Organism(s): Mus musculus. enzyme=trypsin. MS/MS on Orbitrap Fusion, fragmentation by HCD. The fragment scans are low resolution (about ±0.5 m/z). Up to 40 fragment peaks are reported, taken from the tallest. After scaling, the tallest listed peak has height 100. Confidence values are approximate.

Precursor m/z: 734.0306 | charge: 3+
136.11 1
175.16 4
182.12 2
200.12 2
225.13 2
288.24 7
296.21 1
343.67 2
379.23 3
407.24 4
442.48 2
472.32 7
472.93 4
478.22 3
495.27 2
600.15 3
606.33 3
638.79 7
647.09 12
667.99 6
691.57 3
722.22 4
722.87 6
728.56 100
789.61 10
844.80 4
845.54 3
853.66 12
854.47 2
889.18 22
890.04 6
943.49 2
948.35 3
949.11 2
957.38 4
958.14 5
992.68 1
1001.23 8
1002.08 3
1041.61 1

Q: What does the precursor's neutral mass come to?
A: The m/z less the proton mass (1.00728), all multiplied by 3, is 2199.070 Da.

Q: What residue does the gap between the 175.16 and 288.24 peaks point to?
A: The interval measures 113.08 and matches leucine or isoleucine (L/I), residue mass 113.08.

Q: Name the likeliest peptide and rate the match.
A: QASHAQLGDAYDQEIRELR (prob. 99%)

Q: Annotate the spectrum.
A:
- imm. Y, 136.11
- y1, 175.16
- b2, 200.12
- y2, 288.24
- b4-NH3, 407.24
- y7 2+, 472.32
- b5-NH3, 478.22
- b5, 495.27
- b6-NH3, 606.33
- y10 2+, 647.09
- y18 3+, 691.57
- y13 2+, 789.61
- y14 2+, 853.66
- y15 2+, 889.18
- y7, 943.49
- y17 2+, 1001.23

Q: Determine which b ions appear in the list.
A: b2 and b5.

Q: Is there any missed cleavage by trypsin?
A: Total missed: 1 (after R16).